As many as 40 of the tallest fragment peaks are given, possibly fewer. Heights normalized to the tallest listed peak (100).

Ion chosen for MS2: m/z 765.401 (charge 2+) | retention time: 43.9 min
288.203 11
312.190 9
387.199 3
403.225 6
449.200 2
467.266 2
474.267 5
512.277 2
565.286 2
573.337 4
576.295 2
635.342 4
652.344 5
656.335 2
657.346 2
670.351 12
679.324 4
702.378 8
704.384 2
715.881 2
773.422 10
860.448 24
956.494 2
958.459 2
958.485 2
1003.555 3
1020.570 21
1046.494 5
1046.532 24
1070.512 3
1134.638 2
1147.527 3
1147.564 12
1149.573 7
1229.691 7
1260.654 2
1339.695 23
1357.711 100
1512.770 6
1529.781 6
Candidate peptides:
  TAPLTWSAEVADLR	0.99
Formula: C68H108N18O22
Calculated monoisotopic mass: 1528.7886 Da
Protein match: Chromosome replication regulator protein HdaA (hdaA, A0A0H3C884)
Precursor neutral mass: 1528.787 Da
Stretches of unproven order: T1-A2, L13-R14
Labelled peaks:
ion	m/z
y12	1357.711
y8	860.448
y9	1046.532
y12-H2O	1339.695
b6	670.351
y10	1147.564
y2	288.203
y7	773.422
internal PLT	312.190
y6	702.378
y3	403.225
b6-H2O	652.344
y4	474.267
y5	573.337
y10-H2O²⁺	565.286
y11	1260.654

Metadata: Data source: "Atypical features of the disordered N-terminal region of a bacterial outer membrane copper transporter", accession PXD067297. The biological source of the sample is Caulobacter vibrioides NA1000. The sample: strain: NA1000; medium: PYE. Peptides were produced with trypsin as the protease. Data acquired on timsTOF Pro.